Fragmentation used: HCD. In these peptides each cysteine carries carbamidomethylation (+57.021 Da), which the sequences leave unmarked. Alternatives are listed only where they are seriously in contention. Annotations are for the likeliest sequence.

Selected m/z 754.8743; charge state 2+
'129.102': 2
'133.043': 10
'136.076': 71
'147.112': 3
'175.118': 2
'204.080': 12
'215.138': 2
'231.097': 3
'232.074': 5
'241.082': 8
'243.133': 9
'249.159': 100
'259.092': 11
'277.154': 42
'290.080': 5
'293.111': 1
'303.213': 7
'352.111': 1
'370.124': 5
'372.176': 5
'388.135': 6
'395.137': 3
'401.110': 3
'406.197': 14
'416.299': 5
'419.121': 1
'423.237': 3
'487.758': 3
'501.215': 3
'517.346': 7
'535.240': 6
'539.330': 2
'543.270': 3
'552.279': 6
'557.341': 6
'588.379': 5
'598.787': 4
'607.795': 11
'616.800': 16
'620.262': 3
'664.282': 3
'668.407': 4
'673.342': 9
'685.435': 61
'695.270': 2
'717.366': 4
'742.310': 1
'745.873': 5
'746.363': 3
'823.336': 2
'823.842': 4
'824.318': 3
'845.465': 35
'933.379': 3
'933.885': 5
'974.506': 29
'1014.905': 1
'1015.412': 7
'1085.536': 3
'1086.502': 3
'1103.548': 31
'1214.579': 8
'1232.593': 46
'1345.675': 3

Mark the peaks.
y1-18 129.102
immonium C(cam) 133.043
immonium Y 136.076
y1 147.112
TL internal 215.138
EE-28 internal 231.097
EE-18 internal 241.082
LE internal 243.133
a2 249.159
EE internal 259.092
b2 277.154
EC internal 290.080
y2 303.213
EEE-18 internal 370.124
LEE internal 372.176
EEE internal 388.135
EEC-18 internal 401.110
b3 406.197
y3 416.299
EEC internal 419.121
y7(2+) 423.237
y8(2+) 487.758
LEEE internal 501.215
y4 517.346
b4 535.240
PATLR internal 539.330
y9-18(2+) 543.270
y9(2+) 552.279
y5 588.379
y10-18(2+) 607.795
y10(2+) 616.800
b5 664.282
y6-17 668.407
y11(2+) 673.342
y6 685.435
precursor-18(2+) 745.873
precursor-17(2+) 746.363
b6 824.318
y7 845.465
y8 974.506
y9-18 1085.536
y9 1103.548
y10-18 1214.579
y10 1232.593
y11 1345.675

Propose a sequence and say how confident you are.
1) YLEEECPATLRK [very high, 99%]

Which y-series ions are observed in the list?
y1, y2, y3, y4, y5, y6, y7, y8, y9, y10 and y11.

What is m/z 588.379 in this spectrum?
At m/z 588.379: y5, corresponding to the last 5 residues (ATLRK), charge 1+.